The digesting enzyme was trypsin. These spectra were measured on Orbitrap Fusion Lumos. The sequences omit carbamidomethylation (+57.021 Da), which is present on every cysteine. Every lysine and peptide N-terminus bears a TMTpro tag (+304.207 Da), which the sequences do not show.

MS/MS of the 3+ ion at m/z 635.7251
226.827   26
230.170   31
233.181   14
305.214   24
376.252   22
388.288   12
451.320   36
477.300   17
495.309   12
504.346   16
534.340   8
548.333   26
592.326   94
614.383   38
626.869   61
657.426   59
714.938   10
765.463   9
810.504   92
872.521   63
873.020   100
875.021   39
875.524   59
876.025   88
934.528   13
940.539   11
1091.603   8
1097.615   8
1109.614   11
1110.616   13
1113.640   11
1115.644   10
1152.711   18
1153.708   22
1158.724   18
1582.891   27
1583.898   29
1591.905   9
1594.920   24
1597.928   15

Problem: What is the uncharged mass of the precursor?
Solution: Mass (neutral) 1904.153 Da, computed as (m/z − 1.00728) × 3.

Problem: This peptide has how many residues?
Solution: 9 amino acid residues.

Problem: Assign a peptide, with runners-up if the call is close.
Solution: ATN[+0.9840]AKPVYK - 0.99

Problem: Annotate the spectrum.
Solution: 592.326 -> b3, 810.504 -> y4, 657.426 -> y6^2+, 614.383 -> y2, 451.320 -> y1, 548.333 -> b5^2+, 305.214 -> cleaved tag, 376.252 -> b1, 477.300 -> b2, 714.938 -> y7^2+, 765.463 -> y8^2+

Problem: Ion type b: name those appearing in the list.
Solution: b1, b2, b3 and b5.